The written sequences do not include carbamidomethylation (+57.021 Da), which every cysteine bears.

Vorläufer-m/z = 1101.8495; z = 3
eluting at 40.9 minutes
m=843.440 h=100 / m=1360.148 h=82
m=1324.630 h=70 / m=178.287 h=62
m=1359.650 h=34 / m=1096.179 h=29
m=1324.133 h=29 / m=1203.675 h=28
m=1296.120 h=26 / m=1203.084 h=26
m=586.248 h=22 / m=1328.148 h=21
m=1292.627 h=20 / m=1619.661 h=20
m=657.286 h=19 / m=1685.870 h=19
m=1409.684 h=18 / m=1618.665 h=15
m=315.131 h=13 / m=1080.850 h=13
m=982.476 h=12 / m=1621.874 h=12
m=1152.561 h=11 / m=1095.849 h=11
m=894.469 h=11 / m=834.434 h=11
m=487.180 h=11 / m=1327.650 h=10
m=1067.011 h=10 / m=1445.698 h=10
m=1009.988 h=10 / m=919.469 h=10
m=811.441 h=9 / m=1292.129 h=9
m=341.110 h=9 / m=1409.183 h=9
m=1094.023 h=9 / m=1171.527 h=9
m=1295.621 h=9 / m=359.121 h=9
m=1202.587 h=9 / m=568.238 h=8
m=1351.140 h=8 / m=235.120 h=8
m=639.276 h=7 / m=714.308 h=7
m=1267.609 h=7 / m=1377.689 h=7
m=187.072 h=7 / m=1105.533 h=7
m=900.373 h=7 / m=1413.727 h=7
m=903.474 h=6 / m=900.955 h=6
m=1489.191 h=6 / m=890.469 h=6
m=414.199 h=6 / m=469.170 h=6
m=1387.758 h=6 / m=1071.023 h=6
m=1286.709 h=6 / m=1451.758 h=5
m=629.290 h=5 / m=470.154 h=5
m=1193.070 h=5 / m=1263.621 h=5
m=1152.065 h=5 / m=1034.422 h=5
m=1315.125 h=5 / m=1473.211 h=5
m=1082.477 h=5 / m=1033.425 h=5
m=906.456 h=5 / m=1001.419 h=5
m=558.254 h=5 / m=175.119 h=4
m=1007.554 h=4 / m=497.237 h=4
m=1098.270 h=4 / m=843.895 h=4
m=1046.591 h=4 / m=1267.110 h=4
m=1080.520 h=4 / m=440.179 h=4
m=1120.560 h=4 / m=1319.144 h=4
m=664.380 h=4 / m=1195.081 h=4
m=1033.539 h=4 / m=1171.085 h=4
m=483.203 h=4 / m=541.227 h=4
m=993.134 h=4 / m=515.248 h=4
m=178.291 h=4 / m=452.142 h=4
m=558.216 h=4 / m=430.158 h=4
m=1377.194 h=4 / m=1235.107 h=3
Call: GDGEQVAGGETVANW(+31.99)DPHTM(+15.99)PVITEVSGFVR, 0.90
Molecular formula: C141H215N39O51S
Intensity explained: 79%
Bond coverage: 18 of 30
Protein: DNA-directed RNA polymerase subunit beta' (rpoC, P0A8T8)
Protein positions: 1006-1036
Species: Escherichia coli
Measured neutral mass: 3302.527 Da
Interpreted peaks: 175.119: y1, 187.072: GE internal, 235.120: PH internal, 315.131: GEQ internal, 341.110: b4-H2O, 359.121: b4, 414.199: GEQV internal, 430.158: DGEQ internal, 469.170: b5-H2O, 470.154: b5-NH3, 483.203: PHTM(+15.99) internal, 487.180: b5, 558.254: a6, 568.238: b6-H2O, 586.248: b6, 629.290: a7, 639.276: b7-H2O, 657.286: b7, 664.380: y6, 714.308: b8, 811.441: y15-CH4SO++, 834.434: y15-H2O++, 843.440: y15++, 894.469: y8, 900.373: b10, 900.955: y16++, 1001.419: b11, 1007.554: y9, 1009.988: y17++, 1067.011: y18++, 1080.520: prec-CH4SO+++, 1080.850: prec-CH4SO+++ isotope, 1082.477: b12-H2O, 1094.023: y19-NH3++, 1095.849: prec-H2O+++, 1096.179: prec-NH3+++, 1152.065: y20++, 1152.561: y20++ isotope, 1171.527: b13, 1202.587: y21++, 1203.675: y11, 1235.107: y22-CH4SO++, 1263.621: y23-CH4SO++, 1267.110: y22++, 1267.609: y22++ isotope, 1286.709: y12-CH4SO, 1292.129: y24-CH4SO++, 1292.627: y24-CH4SO++ isotope, 1295.621: y23++, 1296.120: y23++ isotope, 1315.125: y24-H2O++, 1324.133: y24++, 1324.630: y24++ isotope, 1327.650: y25-CH4SO++, 1328.148: y25-CH4SO++ isotope, 1351.140: y25-NH3++, 1359.650: y25++, 1360.148: y25++ isotope, 1387.758: y13-CH4SO, 1409.183: y26++, 1409.684: y26++ isotope, 1451.758: y13, 1473.211: y27++, 1618.665: b16, 1619.661: b16 isotope, 1621.874: y15-CH4SO, 1685.870: y15

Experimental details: The sample is from Escherichia coli. The digestion used trypsin. These are HCD spectra acquired on Orbitrap Fusion Lumos.